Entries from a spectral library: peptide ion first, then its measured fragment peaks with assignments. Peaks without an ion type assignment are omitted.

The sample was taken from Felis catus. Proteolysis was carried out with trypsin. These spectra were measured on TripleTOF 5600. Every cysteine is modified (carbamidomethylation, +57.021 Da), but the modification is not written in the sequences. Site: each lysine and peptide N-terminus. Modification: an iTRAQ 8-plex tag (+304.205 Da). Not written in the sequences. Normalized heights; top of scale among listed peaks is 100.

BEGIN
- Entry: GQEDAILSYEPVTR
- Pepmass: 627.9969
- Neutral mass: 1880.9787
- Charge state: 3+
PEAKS
136.075 (20) <imm(Y)>
169.132 (8) <internal PV-28>
175.117 (26) <y1>
197.128 (10) <internal PV>
201.125 (5) <internal LS>
259.141 (13) <y2-17>
276.167 (6) <y2>
280.164 (6) <internal PVT-18>
298.177 (6) <internal PVT>
305.212 (10) <whole tag>
375.240 (5) <y3>
455.254 (16) <y4-17>
462.293 (7) <a2>
472.285 (77) <y4>
473.275 (7) <b2-17>
583.322 (7) <y5-18>
591.345 (5) <a3>
601.331 (7) <y5>
602.315 (5) <b3-17>
619.330 (17) <b3>
717.344 (6) <b4-17>
734.368 (89) <b4>
764.389 (11) <y6>
777.402 (15) <a5>
805.389 (100) <b5>
833.417 (5) <y7-18>
834.410 (6) <y7-17>
851.434 (74) <y7>
918.495 (13) <b6>
946.491 (9) <y8-18>
964.520 (37) <y8>
1100.606 (6) <b8-18>
END
Est. probability: 99%

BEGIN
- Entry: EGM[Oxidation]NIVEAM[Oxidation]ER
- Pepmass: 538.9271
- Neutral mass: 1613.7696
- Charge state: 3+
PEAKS
175.119 (29) <y1>
287.139 (8) <y2-17>
300.154 (6) <internal VEA>
304.164 (13) <y2>
406.250 (6) <a1>
434.250 (62) <b1>
473.274 (8) <b2-18>
491.272 (100) <b2>
522.229 (16) <y4>
638.316 (6) <b3>
651.265 (26) <y5>
686.340 (85) <y6-64>
688.346 (44) <b4-64>
750.338 (27) <y6>
752.343 (72) <b4>
865.435 (8) <b5>
END
Est. probability: 99%

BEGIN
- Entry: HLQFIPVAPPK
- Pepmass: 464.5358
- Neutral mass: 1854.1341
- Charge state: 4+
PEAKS
110.070 (20) <imm(H)>
221.638 (14) <b1^2+>
268.163 (10) <internal PVA>
305.211 (28) <whole tag>
414.274 (9) <a1>
442.266 (77) <b1>
451.322 (36) <y1>
530.356 (5) <y2-18>
548.366 (100) <y2>
555.355 (12) <b2>
645.422 (29) <y3>
655.417 (21) <a3>
683.413 (89) <b3>
802.485 (35) <a4>
812.464 (5) <b4-18>
830.476 (65) <b4>
943.563 (14) <b5>
END
Est. probability: 99%